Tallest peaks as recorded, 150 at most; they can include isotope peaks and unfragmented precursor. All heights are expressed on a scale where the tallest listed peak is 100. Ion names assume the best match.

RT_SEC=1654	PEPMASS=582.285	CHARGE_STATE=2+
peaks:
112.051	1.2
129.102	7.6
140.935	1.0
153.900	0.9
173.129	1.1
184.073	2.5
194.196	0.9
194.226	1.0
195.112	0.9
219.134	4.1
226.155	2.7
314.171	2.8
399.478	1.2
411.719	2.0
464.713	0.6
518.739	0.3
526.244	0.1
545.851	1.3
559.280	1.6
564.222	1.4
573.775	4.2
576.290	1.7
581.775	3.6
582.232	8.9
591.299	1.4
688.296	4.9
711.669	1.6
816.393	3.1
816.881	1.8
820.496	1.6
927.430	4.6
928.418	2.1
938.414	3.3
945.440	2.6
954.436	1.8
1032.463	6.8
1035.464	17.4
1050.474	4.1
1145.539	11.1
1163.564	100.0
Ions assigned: 219.134 = y2, 591.299 = y5, 938.414 = y8, 1035.464 = y9, 226.155 = b2, 688.296 = b6, 816.393 = b7, 945.440 = b8, 1032.463 = b9, 927.430 = b8-18, 928.418 = b8-17, 464.713 = b8-17(2+), 573.775 = p-17(2+), 1163.564 = p
Leading candidate: KPMDTDKESI [very strong]
PTMs: none; Molecular formula: C48H82N12O19S; Monoisotopic mass: 1162.5540 Da; Matched intensity: 71%; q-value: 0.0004; Source protein: Protein O-GlcNAcase (OGA, O60502); Protein positions: 497-506; Stretches of unproven order: M3-T5

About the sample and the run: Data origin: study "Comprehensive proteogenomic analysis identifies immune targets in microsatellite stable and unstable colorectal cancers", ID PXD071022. The sample derives from Homo sapiens. The peptides were analyzed without enzymatic digestion. Data were collected on Orbitrap Ascend.